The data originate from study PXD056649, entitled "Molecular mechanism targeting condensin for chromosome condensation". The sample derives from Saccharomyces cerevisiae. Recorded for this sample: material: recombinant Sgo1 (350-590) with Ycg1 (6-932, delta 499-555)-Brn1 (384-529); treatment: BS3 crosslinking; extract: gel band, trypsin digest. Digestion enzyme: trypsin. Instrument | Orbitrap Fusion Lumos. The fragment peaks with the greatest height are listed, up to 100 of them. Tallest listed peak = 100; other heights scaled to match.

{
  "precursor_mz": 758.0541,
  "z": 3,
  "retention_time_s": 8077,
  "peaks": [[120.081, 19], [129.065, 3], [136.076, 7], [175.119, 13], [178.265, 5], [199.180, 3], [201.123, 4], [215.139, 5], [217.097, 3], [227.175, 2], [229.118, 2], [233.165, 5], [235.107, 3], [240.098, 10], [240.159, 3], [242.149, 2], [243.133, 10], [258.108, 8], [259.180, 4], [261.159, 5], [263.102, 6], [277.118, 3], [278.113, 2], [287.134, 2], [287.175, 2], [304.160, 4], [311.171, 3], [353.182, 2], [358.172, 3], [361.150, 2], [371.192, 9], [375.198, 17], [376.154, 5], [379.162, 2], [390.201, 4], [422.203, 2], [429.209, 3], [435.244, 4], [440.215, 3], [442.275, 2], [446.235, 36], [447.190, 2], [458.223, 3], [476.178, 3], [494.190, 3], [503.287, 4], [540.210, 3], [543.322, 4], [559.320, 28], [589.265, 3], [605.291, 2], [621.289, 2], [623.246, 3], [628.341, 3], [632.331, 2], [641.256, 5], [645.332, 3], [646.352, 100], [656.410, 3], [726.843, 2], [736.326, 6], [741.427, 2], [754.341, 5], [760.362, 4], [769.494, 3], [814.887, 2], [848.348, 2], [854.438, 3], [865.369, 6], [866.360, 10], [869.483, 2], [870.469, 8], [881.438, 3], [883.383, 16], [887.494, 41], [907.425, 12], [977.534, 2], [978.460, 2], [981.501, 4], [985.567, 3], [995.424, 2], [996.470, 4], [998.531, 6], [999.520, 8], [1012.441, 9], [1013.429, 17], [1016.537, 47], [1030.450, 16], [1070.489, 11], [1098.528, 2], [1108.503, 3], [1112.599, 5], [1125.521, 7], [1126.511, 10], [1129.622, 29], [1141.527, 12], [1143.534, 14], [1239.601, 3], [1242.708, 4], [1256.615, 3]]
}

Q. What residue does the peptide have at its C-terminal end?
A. Arginine, symbol R.

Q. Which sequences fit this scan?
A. FDYNTLEFIIEQLSIAAER
Estimated confidence: 99%
Next best: -

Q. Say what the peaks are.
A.
mz,ion
120.081,F immonium
136.076,Y immonium
175.119,y1
199.180,int. II-CO
201.123,int. LS
215.139,int. TL
227.175,int. II
233.165,int. FI-CO
235.107,a2
240.098,int. EQ-H2O
242.149,int. QL
243.133,int. LE
258.108,int. EQ
261.159,int. FI
263.102,b2
277.118,int. EF
278.113,int. YN
287.134,y2-NH3
304.160,y2
353.182,int. IEQ-H2O
358.172,y3-NH3
361.150,int. YNT-H2O
371.192,int. IEQ
375.198,y3
379.162,int. YNT
390.201,int. LEF
429.209,y4-NH3
435.244,y8-H2O²⁺
446.235,y4
458.223,int. NTLE
494.190,int. DYNT
503.287,int. LEFI
540.210,b4
559.320,y5
623.246,b5-H2O
628.341,y6-H2O
641.256,b5
646.352,y6
736.326,b6-H2O
741.427,y7-H2O
754.341,b6
865.369,b7-H2O
866.360,b7-NH3
869.483,y8-H2O
870.469,y8-NH3
883.383,b7
887.494,y8
998.531,y9-H2O
1012.441,b8-H2O
1013.429,b8-NH3
1016.537,y9
1030.450,b8
1112.599,y10-NH3
1125.521,b9-H2O
1126.511,b9-NH3
1129.622,y10
1143.534,b9
1239.601,b10-NH3
1242.708,y11
1256.615,b10

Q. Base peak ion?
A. The peak at m/z 646.352 belongs to y6, i.e. the last 6 residues (SIAAER), charge 1+.